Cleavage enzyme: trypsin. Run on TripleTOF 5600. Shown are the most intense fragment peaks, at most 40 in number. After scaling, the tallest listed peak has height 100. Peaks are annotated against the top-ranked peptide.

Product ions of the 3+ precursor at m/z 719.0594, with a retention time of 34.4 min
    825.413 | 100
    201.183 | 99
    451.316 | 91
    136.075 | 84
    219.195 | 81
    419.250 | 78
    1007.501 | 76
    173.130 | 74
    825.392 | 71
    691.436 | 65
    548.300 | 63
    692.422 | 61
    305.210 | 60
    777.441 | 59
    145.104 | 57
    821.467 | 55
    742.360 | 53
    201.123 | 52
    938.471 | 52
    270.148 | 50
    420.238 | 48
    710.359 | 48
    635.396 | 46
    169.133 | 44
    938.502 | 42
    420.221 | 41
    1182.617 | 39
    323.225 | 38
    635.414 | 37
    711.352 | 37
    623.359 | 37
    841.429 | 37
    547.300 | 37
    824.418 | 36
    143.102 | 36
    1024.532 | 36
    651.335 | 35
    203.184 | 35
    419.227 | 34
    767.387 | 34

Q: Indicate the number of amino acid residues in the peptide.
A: It contains 14 residues.

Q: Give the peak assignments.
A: {"y1": 451.316, "y3": 623.359, "y5": 777.441, "b1": 419.250, "b3": 742.360, "b4": 841.429, "b7": 1182.617, "Imm-Y": 136.075}

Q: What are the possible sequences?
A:
#1 (itraq8)-NYC(cam)VILDPVGPDGK(itraq8) | 99%

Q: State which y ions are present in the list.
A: y1, y3 and y5.

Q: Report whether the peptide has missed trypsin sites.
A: No site was missed.

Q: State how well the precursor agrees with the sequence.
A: From the calculated m/z, 719.0608, an error of -1.9 ppm follows.